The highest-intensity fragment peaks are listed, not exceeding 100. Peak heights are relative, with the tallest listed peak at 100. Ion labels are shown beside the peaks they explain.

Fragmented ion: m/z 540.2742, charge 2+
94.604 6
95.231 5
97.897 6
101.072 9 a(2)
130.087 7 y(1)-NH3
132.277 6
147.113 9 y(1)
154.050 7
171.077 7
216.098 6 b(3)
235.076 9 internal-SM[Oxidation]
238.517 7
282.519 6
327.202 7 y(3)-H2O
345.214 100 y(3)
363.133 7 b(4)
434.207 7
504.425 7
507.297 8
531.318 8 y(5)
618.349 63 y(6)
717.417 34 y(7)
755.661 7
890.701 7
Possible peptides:
* AGSM[Oxidation]VSSVPTK - 0.99
Molecular formula: C44H78N12O17S; Calculated monoisotopic mass: 1078.5329 Da; Mass error: +0.9 ppm; Backbone bonds with an ion: 6 of 10

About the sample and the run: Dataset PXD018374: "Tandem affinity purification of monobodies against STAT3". Source organism: Homo sapiens. Tandem affinity purification of tagged monobodies against STAT3 from two human leukemia cell lines to test target specificity. Each lane of the SDS-PAGE gel was cut into 4 slices, giving 16 samples. The design is an affinity-enrichment experiment using two monobodies in Jurkat and K562 cells. TAP elution with HCl, SDS-PAGE, 4 gel slices per lane, in-gel trypsin digestion, StageTip desalting, Dionex nanoUPLC C18 coupled to Q Exactive, data-dependent HCD acquisition. The mass spectrometer used for acquisition was Q Exactive.